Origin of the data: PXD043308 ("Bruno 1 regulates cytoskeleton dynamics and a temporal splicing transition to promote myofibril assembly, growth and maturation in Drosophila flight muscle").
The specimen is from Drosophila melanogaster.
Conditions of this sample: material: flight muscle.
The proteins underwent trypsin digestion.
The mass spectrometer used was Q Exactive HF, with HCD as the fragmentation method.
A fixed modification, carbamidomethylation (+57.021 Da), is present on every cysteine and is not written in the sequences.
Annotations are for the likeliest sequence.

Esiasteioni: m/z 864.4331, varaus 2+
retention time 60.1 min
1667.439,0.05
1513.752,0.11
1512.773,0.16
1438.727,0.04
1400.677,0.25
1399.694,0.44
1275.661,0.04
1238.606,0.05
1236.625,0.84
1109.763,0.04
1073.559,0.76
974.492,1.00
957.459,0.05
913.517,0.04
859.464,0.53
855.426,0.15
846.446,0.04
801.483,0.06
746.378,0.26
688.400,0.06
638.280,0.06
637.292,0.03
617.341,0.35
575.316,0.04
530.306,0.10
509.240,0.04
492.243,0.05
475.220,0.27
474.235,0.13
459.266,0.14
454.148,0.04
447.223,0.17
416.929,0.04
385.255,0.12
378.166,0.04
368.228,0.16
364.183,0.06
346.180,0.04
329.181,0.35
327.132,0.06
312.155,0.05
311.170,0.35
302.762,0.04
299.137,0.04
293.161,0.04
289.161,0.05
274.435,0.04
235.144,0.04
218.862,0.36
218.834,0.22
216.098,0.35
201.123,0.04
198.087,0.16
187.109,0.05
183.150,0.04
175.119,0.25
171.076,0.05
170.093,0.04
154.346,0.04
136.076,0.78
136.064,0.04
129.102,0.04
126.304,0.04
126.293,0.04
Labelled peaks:
- y1, 175.119
- y2, 289.161
- y4, 459.266
- y5, 530.306
- y6, 617.341
- y7, 746.378
- y8, 859.464
- y9, 974.492
- y10, 1073.559
- y11, 1236.625
- y12, 1399.694
- y13, 1512.773
- b2, 216.098
- b3, 329.181
- b4, 492.243
- y9-NH3, 957.459
- b2-H2O, 198.087
- b3-H2O, 311.170
- b3-NH3, 312.155
- b4-H2O, 474.235
- b4-NH3, 475.220
- b5-H2O, 637.292
- b5-NH3, 638.280
- precursor-H2O 2+, 855.426
- internal SL, 201.123
- internal YY-CO, 299.137
- internal YY, 327.132
- internal YVD, 378.166
- immonium Y, 136.076
Putative peptide: QSLYYVDLESAGINR [0.99]
Mods: none
Chemical formula: C76H118N20O26
Monoisotopic mass: 1726.8526 Da
Bonds covered: 12 of 14
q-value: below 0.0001
From protein: Regucalcin (smp-30, H8F4T3)
Organism: Drosophila melanogaster
Measured neutral mass: 1726.852 Da
Order not shown by the fragments: Q1-S2, G12-I13